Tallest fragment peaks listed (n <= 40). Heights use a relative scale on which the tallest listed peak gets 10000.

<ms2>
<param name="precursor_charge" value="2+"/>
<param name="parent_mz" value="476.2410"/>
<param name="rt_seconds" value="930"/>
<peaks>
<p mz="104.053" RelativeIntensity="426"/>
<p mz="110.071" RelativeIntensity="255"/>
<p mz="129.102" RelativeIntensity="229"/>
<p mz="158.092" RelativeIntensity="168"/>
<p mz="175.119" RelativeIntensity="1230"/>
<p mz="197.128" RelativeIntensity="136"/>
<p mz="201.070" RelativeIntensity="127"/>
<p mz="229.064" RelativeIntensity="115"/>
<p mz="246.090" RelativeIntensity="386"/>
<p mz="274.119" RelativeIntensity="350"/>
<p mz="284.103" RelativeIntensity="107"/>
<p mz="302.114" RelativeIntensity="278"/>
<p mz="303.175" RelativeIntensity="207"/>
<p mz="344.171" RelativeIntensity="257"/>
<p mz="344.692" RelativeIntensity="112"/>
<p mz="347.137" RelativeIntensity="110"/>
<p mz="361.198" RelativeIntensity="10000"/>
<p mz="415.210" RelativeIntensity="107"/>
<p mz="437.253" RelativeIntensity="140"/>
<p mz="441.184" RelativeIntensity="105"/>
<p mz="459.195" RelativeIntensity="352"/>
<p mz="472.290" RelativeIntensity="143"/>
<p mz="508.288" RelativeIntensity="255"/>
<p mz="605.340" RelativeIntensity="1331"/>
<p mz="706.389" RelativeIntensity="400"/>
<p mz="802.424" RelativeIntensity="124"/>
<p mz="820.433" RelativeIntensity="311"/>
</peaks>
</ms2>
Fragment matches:
- 175.119: y1
- 437.253: y3
- 508.288: y4
- 605.340: y5
- 303.175: y5 2+
- 706.389: y6
- 820.433: y7
- 246.090: b2
- 347.137: b3
- 158.092: y1-NH3
- 344.692: y6-H2O 2+
- 802.424: y7-H2O
- 229.064: b2-NH3
- 104.053: imm(M)
Leading candidate: MNTPAYVR
Certainty: 99%
Chemical formula: C41H66N12O12S; Monoisotopic mass: 950.4644 Da; Explained intensity: 30%; Protein: RNA polymerase, sigma-24 subunit, ECF subfamily (Amuc_1842, B2UN48); Protein positions: 13-20; Protein's organism: Akkermansia muciniphila; Measured neutral mass: 950.467 Da; Residues whose order the peaks leave open: Y6-V7

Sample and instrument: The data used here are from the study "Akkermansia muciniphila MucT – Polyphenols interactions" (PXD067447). Species: Akkermansia muciniphila ATCC BAA-835. Conditions of this sample: strain: MucT (ATCC BAA-835); material: cells; medium: basal medium; treatment: vehicle control; time: 12 h. The digestion used trypsin. Acquisition: HCD on Orbitrap Exploris 480.